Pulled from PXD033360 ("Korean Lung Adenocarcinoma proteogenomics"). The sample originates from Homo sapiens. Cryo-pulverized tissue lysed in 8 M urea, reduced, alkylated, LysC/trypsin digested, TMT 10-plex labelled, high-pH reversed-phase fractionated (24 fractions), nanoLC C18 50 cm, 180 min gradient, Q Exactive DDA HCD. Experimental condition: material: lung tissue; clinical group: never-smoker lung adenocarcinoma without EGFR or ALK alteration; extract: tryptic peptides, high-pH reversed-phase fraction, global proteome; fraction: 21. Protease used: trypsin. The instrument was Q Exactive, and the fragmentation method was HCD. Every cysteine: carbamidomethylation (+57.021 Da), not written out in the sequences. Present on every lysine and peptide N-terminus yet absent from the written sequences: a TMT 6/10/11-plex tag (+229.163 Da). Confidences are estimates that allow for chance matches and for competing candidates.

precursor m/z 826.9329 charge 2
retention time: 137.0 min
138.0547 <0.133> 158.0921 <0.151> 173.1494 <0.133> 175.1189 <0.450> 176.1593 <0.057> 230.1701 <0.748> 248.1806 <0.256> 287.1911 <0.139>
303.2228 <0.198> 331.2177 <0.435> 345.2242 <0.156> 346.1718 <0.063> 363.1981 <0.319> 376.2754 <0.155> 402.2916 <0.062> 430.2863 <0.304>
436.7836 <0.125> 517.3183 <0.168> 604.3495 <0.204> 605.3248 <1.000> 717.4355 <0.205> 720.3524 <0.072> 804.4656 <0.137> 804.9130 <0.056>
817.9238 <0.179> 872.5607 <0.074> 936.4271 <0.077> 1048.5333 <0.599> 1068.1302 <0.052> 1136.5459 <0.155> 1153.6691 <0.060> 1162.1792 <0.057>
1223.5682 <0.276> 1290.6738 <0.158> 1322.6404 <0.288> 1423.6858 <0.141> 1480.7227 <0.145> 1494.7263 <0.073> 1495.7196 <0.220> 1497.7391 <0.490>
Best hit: TVSSLSEDLESTR, probability 99%
Calculated mass: 1651.8467 Da
Precursor error: +2.7 ppm
Source protein: Multimerin-1 (MMRN1, Q13201)
Residues: 412-424
Measured neutral mass: 1651.851 Da
Residues the ladder does not order: L9-E10, S11-T12
Peak labels:
  158.0921 y1-NH3
  175.1189 y1
  230.1701 whole tag
  303.2228 a1
  331.2177 b1
  346.1718 y3-NH3
  363.1981 y3
  402.2916 a2
  430.2863 b2
  517.3183 b3
  604.3495 b4
  605.3248 y5
  717.4355 b5
  720.3524 y6
  804.4656 b6
  817.9238 p-H2O 2+
  936.4271 y8
  1048.5333 b8
  1136.5459 y10
  1223.5682 y11
  1290.6738 b10
  1322.6404 y12